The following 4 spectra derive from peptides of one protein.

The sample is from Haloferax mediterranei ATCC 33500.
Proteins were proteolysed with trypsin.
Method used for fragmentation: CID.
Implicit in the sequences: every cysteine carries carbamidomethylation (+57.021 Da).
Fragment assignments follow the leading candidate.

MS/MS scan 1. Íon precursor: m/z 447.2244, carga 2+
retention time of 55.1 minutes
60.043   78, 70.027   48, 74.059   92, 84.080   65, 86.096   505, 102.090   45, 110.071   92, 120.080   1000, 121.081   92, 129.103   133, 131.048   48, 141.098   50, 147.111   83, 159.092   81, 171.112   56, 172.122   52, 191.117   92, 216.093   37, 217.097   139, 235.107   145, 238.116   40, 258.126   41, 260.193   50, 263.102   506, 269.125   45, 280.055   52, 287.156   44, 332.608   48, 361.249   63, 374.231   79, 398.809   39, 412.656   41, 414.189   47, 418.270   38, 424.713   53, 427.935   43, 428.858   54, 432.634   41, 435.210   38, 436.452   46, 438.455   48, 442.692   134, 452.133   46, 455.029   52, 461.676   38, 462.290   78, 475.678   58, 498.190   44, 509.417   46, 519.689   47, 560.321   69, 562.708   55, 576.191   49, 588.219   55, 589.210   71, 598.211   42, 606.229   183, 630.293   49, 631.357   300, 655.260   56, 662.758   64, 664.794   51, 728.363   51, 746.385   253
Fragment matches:
mz,ion
147.111,y1 +K
260.193,y2 +I
560.321,y4 +WN
631.357,y5 +A
746.385,y6 +D
263.102,b2 +FD
129.103,y1-H2O
728.363,y6-H2O
235.107,a2
258.126,int. AW
84.080,immonium K-NH3
86.096,immonium L/I
120.080,immonium F
159.092,immonium W
Top hit: FDAWNIK
Assignment confidence: 90%
Lower-ranked matches: n/a

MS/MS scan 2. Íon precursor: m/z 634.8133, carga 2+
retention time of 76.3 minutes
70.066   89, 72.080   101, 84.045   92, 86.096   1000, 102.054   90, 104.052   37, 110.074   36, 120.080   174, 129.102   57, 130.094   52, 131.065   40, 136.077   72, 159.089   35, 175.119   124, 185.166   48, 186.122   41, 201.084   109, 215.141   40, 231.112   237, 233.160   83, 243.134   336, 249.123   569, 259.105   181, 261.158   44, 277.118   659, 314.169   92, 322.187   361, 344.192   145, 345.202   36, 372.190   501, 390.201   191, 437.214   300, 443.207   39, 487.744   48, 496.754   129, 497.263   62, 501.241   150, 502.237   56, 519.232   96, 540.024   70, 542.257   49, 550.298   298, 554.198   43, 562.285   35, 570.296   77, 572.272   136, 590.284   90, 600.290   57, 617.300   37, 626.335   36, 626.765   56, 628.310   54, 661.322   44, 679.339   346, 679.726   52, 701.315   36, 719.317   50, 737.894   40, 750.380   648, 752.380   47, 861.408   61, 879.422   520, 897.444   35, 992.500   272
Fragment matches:
mz,ion
175.119,y1 +R
322.187,y2 +F
437.214,y3 +D
550.298,y4 +I
679.339,y5 +E
750.380,y6 +A
879.422,y7 +E
992.500,y8 +L
496.754,y8²⁺
570.296,y9²⁺ +F
277.118,b2 +EF
390.201,b3 +L
590.284,b5 +EA
719.317,b6 +E
661.322,y5-H2O
861.408,y7-H2O
487.744,y8-H2O²⁺
259.105,b2-H2O
372.190,b3-H2O
501.241,b4-H2O
572.272,b5-H2O
701.315,b6-H2O
102.054,a1
249.123,a2
562.285,a5
215.141,int. LE-CO
243.134,int. LE
261.158,int. FL
314.169,int. LEA
84.045,immonium E-H2O
86.096,immonium L/I
120.080,immonium F
Top hit: EFLEAEIDFR
Assignment confidence: 99%
Lower-ranked matches: n/a

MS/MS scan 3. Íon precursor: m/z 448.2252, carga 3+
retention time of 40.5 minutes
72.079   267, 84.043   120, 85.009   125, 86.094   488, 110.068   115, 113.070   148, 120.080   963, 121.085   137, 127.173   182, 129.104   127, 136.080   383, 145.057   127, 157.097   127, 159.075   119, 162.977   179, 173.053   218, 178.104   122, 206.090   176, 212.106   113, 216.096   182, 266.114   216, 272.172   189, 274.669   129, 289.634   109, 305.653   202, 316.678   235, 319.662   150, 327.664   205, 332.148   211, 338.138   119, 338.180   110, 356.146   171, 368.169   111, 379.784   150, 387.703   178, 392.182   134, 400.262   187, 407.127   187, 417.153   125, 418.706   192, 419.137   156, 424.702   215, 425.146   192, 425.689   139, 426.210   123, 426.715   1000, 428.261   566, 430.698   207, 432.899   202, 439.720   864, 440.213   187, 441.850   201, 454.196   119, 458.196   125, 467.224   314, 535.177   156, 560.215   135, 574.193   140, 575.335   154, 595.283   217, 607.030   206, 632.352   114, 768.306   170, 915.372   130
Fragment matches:
mz,ion
338.180,y2 +YR
467.224,y3 +E
356.146,y5²⁺ +DE
768.306,y6 +G
915.372,y7 +F
458.196,y7²⁺
428.261,b4
575.335,b5 +F
632.352,b6 +G
316.678,b6²⁺
289.634,y4-H2O²⁺
84.043,immonium E-H2O
86.094,immonium L/I
120.080,immonium F
121.085,immonium F isotope
Top hit: RSALFGDEEYR
Assignment confidence: 90%
Lower-ranked matches: n/a

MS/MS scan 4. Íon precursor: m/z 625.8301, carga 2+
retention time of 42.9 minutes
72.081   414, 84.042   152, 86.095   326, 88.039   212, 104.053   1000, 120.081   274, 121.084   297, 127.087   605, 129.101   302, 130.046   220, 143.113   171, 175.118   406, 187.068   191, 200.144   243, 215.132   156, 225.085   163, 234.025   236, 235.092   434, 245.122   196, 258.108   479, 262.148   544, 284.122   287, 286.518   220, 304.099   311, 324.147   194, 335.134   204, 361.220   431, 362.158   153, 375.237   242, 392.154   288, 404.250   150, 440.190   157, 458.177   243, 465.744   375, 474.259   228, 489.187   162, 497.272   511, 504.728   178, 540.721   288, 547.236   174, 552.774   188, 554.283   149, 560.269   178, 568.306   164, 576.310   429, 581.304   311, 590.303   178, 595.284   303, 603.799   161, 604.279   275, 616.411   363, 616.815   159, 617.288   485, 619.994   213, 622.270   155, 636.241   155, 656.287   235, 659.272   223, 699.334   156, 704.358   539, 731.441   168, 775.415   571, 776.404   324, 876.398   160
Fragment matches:
mz,ion
175.118,y1 +R
262.148,y2 +S
375.237,y3 +I
616.411,y5 +KL
731.441,y6 +D
497.272,y8²⁺ +FD
590.303,y10²⁺ +GE
258.108,b3 +AGE
876.398,b8
245.122,y2-NH3
581.304,y10-H2O²⁺
616.815,precursor-H2O²⁺
86.095,immonium L/I
88.039,immonium D
120.081,immonium F
Top hit: AGEFDDKLISR
Assignment confidence: 90%
Lower-ranked matches: n/a

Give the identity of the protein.
A-type ATP synthase subunit C (atpC, I3R1C9).

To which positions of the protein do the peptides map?
RSALFGDEEYR (20-30), FDAWNIK (100-106), AGEFDDKLISR (128-138), EFLEAEIDFR (204-213).

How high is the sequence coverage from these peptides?
39 of 348 residues (11%).